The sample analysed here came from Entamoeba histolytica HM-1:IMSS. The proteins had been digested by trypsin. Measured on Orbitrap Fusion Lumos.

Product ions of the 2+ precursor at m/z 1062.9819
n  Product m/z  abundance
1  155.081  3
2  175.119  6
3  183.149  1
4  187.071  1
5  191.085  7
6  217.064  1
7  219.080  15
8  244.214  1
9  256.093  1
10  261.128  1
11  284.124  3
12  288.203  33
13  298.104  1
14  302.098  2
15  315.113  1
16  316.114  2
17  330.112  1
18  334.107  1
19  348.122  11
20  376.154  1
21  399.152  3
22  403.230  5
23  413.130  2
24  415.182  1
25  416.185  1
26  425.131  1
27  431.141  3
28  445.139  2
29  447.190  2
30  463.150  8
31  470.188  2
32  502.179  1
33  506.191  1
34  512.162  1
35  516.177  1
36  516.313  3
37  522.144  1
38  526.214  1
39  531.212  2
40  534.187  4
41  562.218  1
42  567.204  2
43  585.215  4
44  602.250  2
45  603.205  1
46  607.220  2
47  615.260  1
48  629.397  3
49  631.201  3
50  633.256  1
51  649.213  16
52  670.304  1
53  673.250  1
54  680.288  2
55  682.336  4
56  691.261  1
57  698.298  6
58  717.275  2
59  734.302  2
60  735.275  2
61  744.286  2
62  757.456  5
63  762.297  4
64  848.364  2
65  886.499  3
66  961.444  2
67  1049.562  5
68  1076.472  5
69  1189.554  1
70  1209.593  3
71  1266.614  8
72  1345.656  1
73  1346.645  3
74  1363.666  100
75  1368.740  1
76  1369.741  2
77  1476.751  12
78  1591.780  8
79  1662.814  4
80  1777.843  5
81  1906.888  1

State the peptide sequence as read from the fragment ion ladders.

The precursor sits at m/z 1062.9819 with charge 2+, so the neutral mass is 2123.949 Da.

We read the y series from the C-terminus, starting from water plus a proton (19.018):
y1 175.119: +156.101 = R
y2 288.203: +113.084 = L/I
y3 403.230: +115.027 = D
y4 516.313: +113.083 = L/I
y5 629.397: +113.084 = L/I
y6 757.456: +128.059 = Q
y7 886.499: +129.043 = E
y8 1049.562: +163.063 = Y
y9 1209.593: +160.031 = C(+57.02)
y10 1266.614: +57.021 = G
y11 1363.666: +97.052 = P
y12 1476.751: +113.085 = L/I
y13 1591.780: +115.029 = D
y14 1662.814: +71.034 = A
y15 1777.843: +115.029 = D
y16 1906.888: +129.045 = E
The gap from the last y ion to the whole peptide (MH+) is 218.07, which corresponds to a gap that may be A + M(+15.99), or M + S (this step gives no order)

b ladder (N-terminus first), start = proton (1.007):
b2 219.080: +218.073 = a gap that may be A + M(+15.99), or M + S (this step gives no order)
b3 348.122: +129.042 = E
b4 463.150: +115.028 = D
b5 534.187: +71.037 = A
b6 649.213: +115.026 = D
b7 762.297: +113.084 = L/I

Partial sequence: <218.073>EDADLPGC(cam)YEQLLDLR. Leu and Ile weigh the same, so both are written L.

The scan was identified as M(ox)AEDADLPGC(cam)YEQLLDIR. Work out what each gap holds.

218.073: M(ox)A, 218.073 by calculation
Whole peptide: calculated 2123.950 Da, measured 2123.949.

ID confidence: secure, 99%
Peak labels:
175.119  y1
288.203  y2
403.230  y3
516.313  y4
629.397  y5
757.456  y6
886.499  y7
1049.562  y8
1209.593  y9
1266.614  y10
1363.666  y11
682.336  y11^2+
1476.751  y12
1591.780  y13
1662.814  y14
1777.843  y15
1906.888  y16
219.080  b2
348.122  b3
463.150  b4
534.187  b5
649.213  b6
762.297  b7
1345.656  y11-H2O
1346.645  y11-NH3
155.081  b2-CH4SO
284.124  b3-CH4SO
330.112  b3-H2O
399.152  b4-CH4SO
445.139  b4-H2O
470.188  b5-CH4SO
516.177  b5-H2O
585.215  b6-CH4SO
631.201  b6-H2O
698.298  b7-CH4SO
744.286  b7-H2O
191.085  a2
506.191  a5
734.302  a7
187.071  internal DA
298.104  internal AED-H2O
302.098  internal DAD
315.113  internal PGC(cam)
316.114  internal AED
415.182  internal DADL
431.141  internal EDAD
607.220  internal PGC(cam)YE
735.275  internal PGC(cam)YEQ